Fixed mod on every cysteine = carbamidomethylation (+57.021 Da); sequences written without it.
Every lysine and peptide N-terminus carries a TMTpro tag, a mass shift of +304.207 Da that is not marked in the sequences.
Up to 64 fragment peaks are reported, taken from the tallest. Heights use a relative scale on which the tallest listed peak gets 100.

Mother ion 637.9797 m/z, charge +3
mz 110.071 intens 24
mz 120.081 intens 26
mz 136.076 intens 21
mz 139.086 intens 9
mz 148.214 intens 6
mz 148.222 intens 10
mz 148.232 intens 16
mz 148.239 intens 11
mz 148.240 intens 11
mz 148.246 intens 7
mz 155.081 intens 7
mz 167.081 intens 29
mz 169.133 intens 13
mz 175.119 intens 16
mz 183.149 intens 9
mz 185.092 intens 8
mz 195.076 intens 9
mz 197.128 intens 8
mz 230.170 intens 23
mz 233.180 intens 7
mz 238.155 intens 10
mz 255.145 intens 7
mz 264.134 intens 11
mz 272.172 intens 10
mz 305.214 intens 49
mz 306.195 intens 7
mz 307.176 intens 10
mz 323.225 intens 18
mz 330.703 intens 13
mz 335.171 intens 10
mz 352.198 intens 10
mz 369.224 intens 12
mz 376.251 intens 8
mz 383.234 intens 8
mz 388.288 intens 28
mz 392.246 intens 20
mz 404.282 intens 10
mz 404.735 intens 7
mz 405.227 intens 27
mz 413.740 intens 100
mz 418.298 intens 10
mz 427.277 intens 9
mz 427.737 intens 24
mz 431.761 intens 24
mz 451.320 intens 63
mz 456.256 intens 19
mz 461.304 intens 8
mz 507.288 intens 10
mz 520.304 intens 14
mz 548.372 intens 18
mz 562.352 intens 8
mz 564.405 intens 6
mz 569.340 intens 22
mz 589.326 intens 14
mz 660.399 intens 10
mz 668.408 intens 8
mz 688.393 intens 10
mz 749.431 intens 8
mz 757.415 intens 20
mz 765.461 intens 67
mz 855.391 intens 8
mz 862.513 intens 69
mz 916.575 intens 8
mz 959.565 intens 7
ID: SQS(+79.97)VS(+79.97)PPPVLSPPR
Reliability: confident, 99%
Mods: phosphorylation on S3 and phosphorylation on S5
Elemental formula: C72[13C]7H133N19[15N]2O29P2
Calculated monoisotopic mass: 1910.9229 Da
Bond coverage: 11 of 13
Source protein: DENN domain-containing protein 2B (DENND2B, P78524)
Organism: Homo sapiens
Observed mass: 1910.917 Da
Labelled peaks:
ion	m/z
y_1+	175.119
y_2+	272.172
y_3+	369.224
y_4+	456.256
y_5+	569.340
y_6+	668.408
y_7+	765.461
y_7++	383.234
y_8+	862.513
y_8++	431.761
y_9+	959.565
b_1+	392.246
b_2+	520.304
y_2-NH3+	255.145
y_3-NH3+	352.198
b_3-H3PO4+	589.326
b_4-H3PO4+	688.393
b_5-H3PO4+	855.391
intact tag	305.214

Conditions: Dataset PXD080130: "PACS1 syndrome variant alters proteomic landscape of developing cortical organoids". The sample derives from Homo sapiens. Sample conditions: material: cortical organoids. The proteins were cleaved with trypsin. Note that the data were acquired on Orbitrap Fusion Lumos with HCD fragmentation.